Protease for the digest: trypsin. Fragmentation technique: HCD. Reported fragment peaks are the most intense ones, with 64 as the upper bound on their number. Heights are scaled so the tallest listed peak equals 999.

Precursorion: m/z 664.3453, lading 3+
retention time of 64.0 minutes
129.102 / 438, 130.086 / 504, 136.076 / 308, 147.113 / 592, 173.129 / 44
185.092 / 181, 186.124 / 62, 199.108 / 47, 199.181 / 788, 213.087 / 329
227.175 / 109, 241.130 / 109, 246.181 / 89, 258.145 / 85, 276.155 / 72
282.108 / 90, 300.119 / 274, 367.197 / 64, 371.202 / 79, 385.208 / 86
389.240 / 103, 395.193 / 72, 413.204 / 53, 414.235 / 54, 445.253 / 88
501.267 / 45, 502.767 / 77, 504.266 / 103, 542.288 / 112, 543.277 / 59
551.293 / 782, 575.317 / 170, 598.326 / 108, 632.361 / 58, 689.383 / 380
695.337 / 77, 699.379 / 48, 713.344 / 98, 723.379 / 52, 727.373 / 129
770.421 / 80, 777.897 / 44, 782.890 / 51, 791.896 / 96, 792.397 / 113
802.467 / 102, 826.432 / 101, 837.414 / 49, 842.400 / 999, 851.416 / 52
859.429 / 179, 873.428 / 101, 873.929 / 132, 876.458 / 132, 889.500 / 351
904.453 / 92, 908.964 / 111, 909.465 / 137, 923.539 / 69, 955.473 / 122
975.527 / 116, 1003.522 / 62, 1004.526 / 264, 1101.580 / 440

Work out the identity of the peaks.
  129.102 y1-H2O
  130.086 y1-NH3
  136.076 imm Y
  147.113 y1
  246.181 y2
  371.202 b3
  575.317 y10^2+
  598.326 b5
  699.379 a6
  727.373 b6
  782.890 b14-H2O^2+
  791.896 b14^2+
  792.397 b14^2+ isotope
  842.400 b7
  873.428 b15^2+
  873.929 b15^2+ isotope
  923.539 y8

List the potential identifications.
(ac)-ATRLNEDPEGSRITYVK - confident
Further peaks fit a co-eluting peptide: LIPDSIGKDIEK (2+), giving b2 227.175, y2 276.155, y3 389.240, y4 504.266, y5 632.361, y6 689.383, y7 802.467, y8 889.500, y9 1004.526, y10 1101.580